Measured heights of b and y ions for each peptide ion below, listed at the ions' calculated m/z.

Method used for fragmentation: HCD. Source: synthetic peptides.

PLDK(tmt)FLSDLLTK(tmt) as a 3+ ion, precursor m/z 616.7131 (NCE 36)
211.1441 14 b2
326.1711 19 b3
342.2181 53 b4²⁺
376.2757 50 y1
415.7523 27 b5²⁺
472.2943 13 b6²⁺
477.3234 100 y2
515.8104 3 b7²⁺
573.3239 30 b8²⁺
590.4075 64 y3
629.8658 4 b9²⁺
683.4290 14 b4
703.4915 30 y4
761.9841 6 y9²⁺
818.5185 24 y5
819.4976 27 y10²⁺
830.4974 8 b5
876.0396 4 y11²⁺
905.5505 55 y6
943.5814 4 b6
1018.6346 11 y7
1145.6404 9 b8
1165.7030 3 y8

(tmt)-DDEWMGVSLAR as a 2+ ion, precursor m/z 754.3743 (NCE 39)
175.1190 100 y1
246.1561 10 y2
345.1971 43 b1
359.2401 10 y3
446.2722 15 y4
460.2241 76 b2
545.3406 7 y5
589.2667 53 b3
602.3621 26 y6
733.4025 26 y7
775.3460 55 b4
906.3865 39 b5
919.4818 43 y8
963.4080 74 b6
1048.5244 54 y9
1062.4763 27 b7
1149.5084 26 b8
1163.5514 33 y10

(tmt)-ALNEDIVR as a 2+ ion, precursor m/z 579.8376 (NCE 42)
175.1190 69 y1
274.1874 9 y2
301.2073 32 b1
387.2714 64 y3
414.2914 18 b2
502.2984 13 y4
528.3343 18 b3
631.3409 3 y5
657.3769 14 b4
745.3839 7 y6
772.4039 100 b5
858.4680 9 y7
885.4879 16 b6

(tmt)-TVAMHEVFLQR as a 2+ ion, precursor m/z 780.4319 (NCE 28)
175.1190 87 y1
303.1775 13 y2
331.2179 100 b1
430.2863 91 b2
449.7363 35 b6²⁺
499.2705 48 b7²⁺
501.3234 69 b3
563.3300 37 y4
572.8047 86 b8²⁺
615.3266 14 y10²⁺
629.3468 32 b9²⁺
632.3639 71 b4
662.3984 71 y5
693.3761 49 b10²⁺
769.4228 43 b5
791.4410 37 y6
898.4654 68 b6
928.4999 78 y7
997.5338 38 b7
1059.5404 49 y8
1130.5775 75 y9
1144.6022 36 b8
1229.6460 62 y10
1257.6863 18 b9
1385.7449 19 b10

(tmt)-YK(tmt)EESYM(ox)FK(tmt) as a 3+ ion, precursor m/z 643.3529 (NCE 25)
335.6934 10 y3²⁺
375.7494 17 b2²⁺
376.2757 32 y1
393.2336 10 b1
417.2251 9 y4²⁺
440.2707 64 b3²⁺
504.7920 100 b4²⁺
523.3442 52 y2
548.3080 51 b5²⁺
629.8396 80 b6²⁺
670.3796 32 y3
703.3573 64 b7²⁺
776.8915 37 b8²⁺
833.4429 16 y4
920.4749 40 y5
1049.5175 17 y6

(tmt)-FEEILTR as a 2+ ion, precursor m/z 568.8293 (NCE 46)
175.1190 61 y1
276.1666 10 y2
377.2386 17 b1
389.2507 6 y3
502.3347 15 y4
506.2812 44 b2
631.3774 10 y5
635.3238 100 b3
748.4079 20 b4
760.4199 5 y6
861.4919 3 b5

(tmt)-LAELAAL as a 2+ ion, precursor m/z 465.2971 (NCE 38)
132.1019 32 y1
203.1390 20 y2
343.2543 13 b1
414.2914 14 b2
543.3340 100 b3
656.4180 82 b4
727.4551 44 b5
798.4922 5 b6

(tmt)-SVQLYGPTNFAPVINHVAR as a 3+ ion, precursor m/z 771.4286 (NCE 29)
175.1190 3 y1
246.1561 2 y2
317.2022 1 b1
345.2245 2 y3
355.2088 2 y6²⁺
404.7430 1 y7²⁺
416.2707 4 b2
453.2694 21 y8²⁺
482.2834 3 y4
488.7880 5 y9²⁺
544.3292 19 b3
596.3263 8 y5
657.4133 36 b4
669.8675 6 y12²⁺
709.4104 11 y6
718.3939 2 y13²⁺
808.4788 5 y7
820.4766 50 b5
877.4981 41 b6
905.5316 100 y8
976.5687 28 y9
1075.5985 5 b8
1123.6371 9 y10
1189.6415 8 b9
1237.6801 6 y11
1336.7098 4 b10
1338.7277 4 y12
1407.7469 5 b11
1435.7805 1 y13
1492.8019 2 y14

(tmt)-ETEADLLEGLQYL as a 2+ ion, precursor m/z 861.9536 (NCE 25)
132.1019 10 y1
295.1652 38 y2
359.2128 2 b1
423.2238 24 y3
589.3031 7 b3
593.3293 5 y5
660.3402 7 b4
722.3719 7 y6
775.3671 33 b5
835.4560 3 y7
888.4512 100 b6
1001.5353 78 b7
1130.5779 67 b8
1187.5994 79 b9
1300.6833 59 b10
1428.7419 28 b11

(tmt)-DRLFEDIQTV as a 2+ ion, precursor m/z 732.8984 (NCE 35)
118.0863 4 y1
219.1339 12 y2
345.1971 4 b1
347.1925 1 y3
445.7503 6 b5²⁺
501.2982 2 b2
503.2638 100 b6²⁺
559.8058 11 b7²⁺
623.8351 31 b8²⁺
674.3589 5 b9²⁺
890.4933 1 b5
1005.5203 12 b6
1118.6044 4 b7
1246.6630 3 b8

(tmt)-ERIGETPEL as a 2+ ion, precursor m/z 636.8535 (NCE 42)
132.1019 25 y1
261.1445 18 y2
343.2133 18 b4²⁺
358.1973 87 y3
359.2128 55 b1
407.7346 100 b5²⁺
458.2585 36 b6²⁺
459.2449 13 y4
506.7849 17 b7²⁺
515.3139 25 b2
571.3062 37 b8²⁺
685.4194 16 b4
814.4620 62 b5
914.4942 12 y8
915.5097 30 b6
1141.6051 8 b8

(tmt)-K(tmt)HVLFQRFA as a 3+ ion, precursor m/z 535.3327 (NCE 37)
237.1234 12 y2
294.2177 40 b1²⁺
362.7471 100 b2²⁺
393.2245 5 y3
412.2813 86 b3²⁺
468.8234 63 b4²⁺
509.2851 7 y8²⁺
521.2831 6 y4
542.3576 36 b5²⁺
587.4281 19 b1
606.3869 26 b6²⁺
668.3515 23 y5
781.4355 46 y6
880.5040 22 y7
1017.5629 22 y8

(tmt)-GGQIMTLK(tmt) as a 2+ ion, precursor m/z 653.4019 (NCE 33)
287.1917 25 b1
344.2131 17 b2
376.2757 100 y1
472.2717 67 b3
489.3598 33 y2
585.3558 58 b4
590.4075 42 y3
716.3962 42 b5
721.4479 42 y4
817.4440 33 b6
834.5320 17 y5
930.5280 17 b7

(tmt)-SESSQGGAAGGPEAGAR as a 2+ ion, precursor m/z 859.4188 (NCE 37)
175.1190 74 y1
246.1561 9 y2
303.1775 15 y3
317.2022 56 b1
374.2146 100 y4
446.2448 90 b2
503.2572 11 y5
533.2769 45 b3
600.3100 16 y6
620.3089 34 b4
657.3315 19 y7
714.3529 31 y8
748.3675 52 b5
785.3900 24 y9
805.3889 26 b6
856.4272 13 y10
862.4104 40 b7
913.4486 18 y11
933.4475 62 b8
970.4701 58 y12
1004.4846 51 b9
1061.5061 25 b10
1098.5287 18 y13
1118.5276 32 b11
1185.5607 27 y14
1272.5928 47 y15
1344.6229 22 b13
1401.6353 15 y16
1543.7186 17 b16